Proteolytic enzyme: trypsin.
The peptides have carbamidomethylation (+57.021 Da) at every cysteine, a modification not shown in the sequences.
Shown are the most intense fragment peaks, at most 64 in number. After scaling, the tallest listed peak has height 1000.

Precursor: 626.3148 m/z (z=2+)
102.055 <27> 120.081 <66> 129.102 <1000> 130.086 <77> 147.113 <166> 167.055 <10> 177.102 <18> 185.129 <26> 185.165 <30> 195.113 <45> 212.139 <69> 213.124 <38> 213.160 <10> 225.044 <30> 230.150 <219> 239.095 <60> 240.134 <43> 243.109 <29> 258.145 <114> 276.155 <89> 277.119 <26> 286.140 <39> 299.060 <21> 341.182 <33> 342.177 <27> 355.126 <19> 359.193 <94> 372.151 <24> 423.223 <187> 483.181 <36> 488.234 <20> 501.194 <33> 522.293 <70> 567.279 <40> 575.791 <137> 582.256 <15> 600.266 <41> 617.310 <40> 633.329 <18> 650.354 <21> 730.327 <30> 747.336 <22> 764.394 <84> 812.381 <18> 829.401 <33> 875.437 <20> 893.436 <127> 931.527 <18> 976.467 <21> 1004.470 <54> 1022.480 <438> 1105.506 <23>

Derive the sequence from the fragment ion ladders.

For the precursor at m/z 626.3148 in charge state 2+, the neutral mass is 1250.615 Da.

Beginning at water plus a proton (19.018), read the y ions from the C-terminus:
y1 147.113: +128.095 = K
y2 276.155: +129.042 = E
y3 423.223: +147.068 = F
y4 522.293: +99.070 = V
y5 650.354: +128.061 = Q
y6 764.394: +114.040 = N
y7 893.436: +129.042 = E
y8 1022.480: +129.044 = E
Delta (MH+ - last y): 229.14 = tentatively K + T, order unknown

We read the b series from the N-terminus, starting from a proton (1.007):
b2 230.150: +229.143 = tentatively K + T, order unknown
b3 359.193: +129.043 = E
b4 488.234: +129.041 = E
b? 829.401: +341.167 = a gap, left open
b? 976.467: +147.066 = F
b? 1105.506: +129.039 = E
Gap between the last b ion and the whole peptide (MH+, less water): 128.11 = K

Reading, N- to C-terminus: (229.143 Da)EENQVFEK (unresolved stretches are given as masses).

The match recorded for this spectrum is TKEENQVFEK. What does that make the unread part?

Gap 229.143 -> TK (229.143)
Whole peptide: calculated 1250.614 Da, measured 1250.615.

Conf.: 99%
What each peak is: 102.06 immonium E, 120.08 immonium F, 129.10 y1-H2O, 130.09 y1-NH3, 147.11 y1, 212.14 b2-H2O, 213.12 b2-NH3, 230.15 b2, 243.11 NQ internal, 258.15 y2-H2O, 276.16 y2, 277.12 FE internal, 341.18 b3-H2O, 342.18 NQV internal, 359.19 b3, 372.15 ENQ internal, 423.22 y3, 488.23 b4, 501.19 EENQ internal, 522.29 y4, 567.28 y9-NH3^2+, 575.79 y9^2+, 617.31 p-H2O^2+, 633.33 y5-NH3, 650.35 y5, 764.39 y6, 812.38 b7-NH3, 829.40 b7, 893.44 y7, 976.47 b8, 1004.47 y8-H2O, 1022.48 y8, 1105.51 b9